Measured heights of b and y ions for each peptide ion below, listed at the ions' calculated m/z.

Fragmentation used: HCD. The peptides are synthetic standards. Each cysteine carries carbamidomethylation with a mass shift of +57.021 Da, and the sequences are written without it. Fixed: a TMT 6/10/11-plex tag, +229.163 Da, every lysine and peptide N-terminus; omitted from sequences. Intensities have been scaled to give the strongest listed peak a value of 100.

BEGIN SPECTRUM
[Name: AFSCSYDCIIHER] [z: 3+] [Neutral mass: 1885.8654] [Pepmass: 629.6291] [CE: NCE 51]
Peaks
175.119(54.98) = y1,221.114(8.00) = y3²⁺,301.207(100.00) = b1,304.162(22.00) = y2,441.220(23.00) = y3,
448.276(68.02) = b2,535.308(35.01) = b3,554.305(17.00) = y4,695.338(13.00) = b4,782.370(7.00) = b5,
827.419(4.00) = y6,942.446(2.00) = y7,1060.461(3.00) = b7
END SPECTRUM

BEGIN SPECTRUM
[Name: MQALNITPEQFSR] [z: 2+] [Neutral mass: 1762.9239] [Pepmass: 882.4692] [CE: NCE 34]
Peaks
175.119(39.99) = y1,262.151(11.00) = y2,361.211(100.00) = b1,409.219(14.00) = y3,489.269(98.00) = b2,
537.278(62.01) = y4,560.306(91.02) = b3,666.321(4.00) = y5,673.390(62.99) = b4,763.373(64.99) = y6,
787.433(89.99) = b5,864.421(54.00) = y7,900.517(64.01) = b6,977.505(24.00) = y8,1001.565(75.98) = b7,
1091.548(47.00) = y9,1204.632(33.01) = y10,1227.661(14.00) = b9,1275.669(37.01) = y11,1355.719(5.00) = b10,
1403.728(35.01) = y12,1589.819(7.00) = b12
END SPECTRUM

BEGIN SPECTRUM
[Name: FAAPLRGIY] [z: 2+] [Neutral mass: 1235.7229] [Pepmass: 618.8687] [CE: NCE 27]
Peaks
182.081(9.00) = y1,377.239(50.98) = b1,443.279(98.00) = b6²⁺,448.276(31.01) = b2,471.790(9.00) = b7²⁺,
519.313(58.01) = b3,528.332(70.02) = b8²⁺,718.425(42.99) = y6,729.450(30.00) = b5,789.462(38.99) = y7,
860.499(100.00) = y8
END SPECTRUM

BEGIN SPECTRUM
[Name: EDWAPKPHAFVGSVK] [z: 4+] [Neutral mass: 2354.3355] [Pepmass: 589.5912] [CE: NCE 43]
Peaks
359.213(8.00) = b1,376.276(48.00) = y1,473.931(12.00) = b8³⁺,474.240(60.01) = b2,475.344(14.00) = y2,
497.610(2.00) = b9³⁺,537.319(1.00) = y8²⁺,562.376(11.00) = y3,593.337(100.00) = b6²⁺,619.398(48.00) = y4,
641.863(2.00) = b7²⁺,660.319(25.00) = b3,710.393(5.00) = b8²⁺,718.466(14.00) = y5,731.356(24.00) = b4,
865.534(5.00) = y6,936.572(2.00) = y7
END SPECTRUM

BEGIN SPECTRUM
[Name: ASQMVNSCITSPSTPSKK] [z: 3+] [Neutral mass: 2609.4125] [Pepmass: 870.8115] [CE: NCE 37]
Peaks
301.207(24.00) = b1,367.270(4.00) = y2²⁺,376.276(31.01) = y1,388.239(18.99) = b2,459.313(54.00) = y4²⁺,
509.837(16.00) = y5²⁺,516.298(60.01) = b3,553.353(4.00) = y6²⁺,601.879(74.02) = y7²⁺,645.395(31.01) = y8²⁺,
647.338(100.00) = b4,695.919(17.00) = y9²⁺,733.534(12.00) = y2,746.407(83.01) = b5,752.461(5.00) = y10²⁺,
820.566(7.00) = y3,832.476(9.00) = y11²⁺,860.450(38.99) = b6,875.992(6.00) = y12²⁺,917.618(96.00) = y4,
947.482(28.00) = b7,1105.698(13.00) = y6,1107.512(23.00) = b8,1202.751(47.00) = y7,1220.596(10.00) = b9,
1289.783(12.00) = y8,1321.644(5.00) = b10,1390.831(12.00) = y9,1408.676(6.00) = b11
END SPECTRUM